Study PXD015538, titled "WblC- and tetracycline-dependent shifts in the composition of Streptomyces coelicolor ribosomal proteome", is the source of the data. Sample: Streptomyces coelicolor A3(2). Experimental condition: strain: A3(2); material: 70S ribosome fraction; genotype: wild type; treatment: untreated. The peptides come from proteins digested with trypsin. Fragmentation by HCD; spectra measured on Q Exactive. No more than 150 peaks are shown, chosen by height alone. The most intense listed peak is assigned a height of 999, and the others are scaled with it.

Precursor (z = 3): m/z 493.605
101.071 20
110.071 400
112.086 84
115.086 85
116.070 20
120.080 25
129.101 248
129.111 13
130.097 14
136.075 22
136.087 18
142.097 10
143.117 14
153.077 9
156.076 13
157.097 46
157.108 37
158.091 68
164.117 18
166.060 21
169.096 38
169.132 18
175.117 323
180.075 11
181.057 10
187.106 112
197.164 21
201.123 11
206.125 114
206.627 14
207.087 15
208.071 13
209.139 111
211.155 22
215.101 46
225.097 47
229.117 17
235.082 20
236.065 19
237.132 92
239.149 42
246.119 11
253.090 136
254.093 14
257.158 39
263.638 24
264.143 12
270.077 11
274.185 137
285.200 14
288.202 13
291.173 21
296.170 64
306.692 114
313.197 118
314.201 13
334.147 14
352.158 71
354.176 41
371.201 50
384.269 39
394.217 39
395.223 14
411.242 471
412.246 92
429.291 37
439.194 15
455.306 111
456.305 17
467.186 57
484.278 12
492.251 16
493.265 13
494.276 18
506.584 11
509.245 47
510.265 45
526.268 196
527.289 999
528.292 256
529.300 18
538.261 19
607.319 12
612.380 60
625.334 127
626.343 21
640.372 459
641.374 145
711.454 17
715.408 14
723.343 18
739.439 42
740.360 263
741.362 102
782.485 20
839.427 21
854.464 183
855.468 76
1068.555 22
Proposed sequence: GVRVDLVDVDHVR (99%)
PTMs: none
Explained intensity: 85%
Backbone bonds with an ion: 10 of 12
From protein: RNA-binding protein KhpA (khpA, P0A4Q4)
Neutral mass: 1477.793 Da
Annotated peaks:
* 175.12 = y1
* 274.19 = y2
* 411.24 = y3
* 206.13 = y3 2+
* 526.27 = y4
* 263.64 = y4 2+
* 625.33 = y5
* 740.36 = y6
* 839.43 = y7
* 157.10 = b2
* 313.20 = b3
* 527.29 = b5
* 640.37 = b6
* 739.44 = b7
* 854.46 = b8
* 1068.56 = b10
* 157.11 = y1-H2O
* 158.09 = y1-NH3
* 257.16 = y2-NH3
* 394.22 = y3-NH3
* 509.25 = y4-NH3
* 607.32 = y5-H2O
* 723.34 = y6-NH3
* 296.17 = b3-NH3
* 510.27 = b5-NH3
* 129.10 = a2
* 285.20 = a3
* 612.38 = a6
* 187.11 = int(VD-CO)
* 201.12 = int(DL-CO)
* 209.14 = int(HV-CO)
* 215.10 = int(VD)
* 225.10 = int(DH-CO)
* 229.12 = int(DL)
* 237.13 = int(HV)
* 253.09 = int(DH)
* 352.16 = int(VDH)
* 371.20 = int(RVD)
* 467.19 = int(DVDH)
* 110.07 = imm(H)
* 112.09 = imm(R-NH3)
* 129.11 = imm(R)
* 206.63 = y3 2+ 13C
* 254.09 = int(DH) 13C
* 264.14 = y4 2+ 13C
* 314.20 = b3 13C
* 395.22 = y3-NH3 13C
* 412.25 = y3 13C
* 528.29 = b5 13C
* 529.30 = b5 13C2
* 626.34 = y5 13C
* 641.37 = b6 13C
* 741.36 = y6 13C
* 855.47 = b8 13C